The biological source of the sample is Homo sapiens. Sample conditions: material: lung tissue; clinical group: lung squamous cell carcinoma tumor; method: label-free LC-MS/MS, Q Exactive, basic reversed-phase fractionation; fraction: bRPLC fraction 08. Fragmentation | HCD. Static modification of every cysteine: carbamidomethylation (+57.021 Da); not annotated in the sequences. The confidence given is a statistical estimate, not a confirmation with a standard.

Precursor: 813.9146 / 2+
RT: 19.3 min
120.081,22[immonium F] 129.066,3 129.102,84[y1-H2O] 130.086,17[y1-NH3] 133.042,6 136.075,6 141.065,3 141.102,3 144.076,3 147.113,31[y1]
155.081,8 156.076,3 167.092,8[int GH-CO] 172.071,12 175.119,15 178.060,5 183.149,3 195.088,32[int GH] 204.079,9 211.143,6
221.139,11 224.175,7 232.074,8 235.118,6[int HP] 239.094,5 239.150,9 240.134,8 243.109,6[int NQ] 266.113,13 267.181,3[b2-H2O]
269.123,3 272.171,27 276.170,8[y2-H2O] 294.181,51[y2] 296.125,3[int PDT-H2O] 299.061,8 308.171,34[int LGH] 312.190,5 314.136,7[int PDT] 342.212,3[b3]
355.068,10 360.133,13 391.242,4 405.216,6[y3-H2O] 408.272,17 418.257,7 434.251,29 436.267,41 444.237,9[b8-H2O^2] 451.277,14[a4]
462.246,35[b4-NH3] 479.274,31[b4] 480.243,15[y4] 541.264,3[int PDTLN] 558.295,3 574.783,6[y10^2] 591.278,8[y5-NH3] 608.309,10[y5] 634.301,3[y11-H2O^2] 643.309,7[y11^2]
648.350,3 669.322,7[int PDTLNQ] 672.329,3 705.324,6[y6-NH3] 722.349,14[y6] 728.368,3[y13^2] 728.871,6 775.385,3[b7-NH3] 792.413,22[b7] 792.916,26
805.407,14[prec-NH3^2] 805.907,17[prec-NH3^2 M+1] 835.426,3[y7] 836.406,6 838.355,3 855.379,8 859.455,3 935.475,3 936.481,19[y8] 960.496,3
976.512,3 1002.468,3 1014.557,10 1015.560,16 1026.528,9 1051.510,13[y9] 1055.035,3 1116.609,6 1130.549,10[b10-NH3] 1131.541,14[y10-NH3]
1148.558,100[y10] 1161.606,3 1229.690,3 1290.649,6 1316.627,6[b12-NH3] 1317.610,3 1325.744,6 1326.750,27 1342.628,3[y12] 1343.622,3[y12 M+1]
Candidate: (+43.01)-KLGHPDTLNQGEFK (confident, 99%)
Mods: carbamylation on the N-terminus
Monoisotopic mass: 1625.8162 Da
Intensity explained: 60%
Bond coverage: 12 of 13
Residues the ladder does not order: G11-E12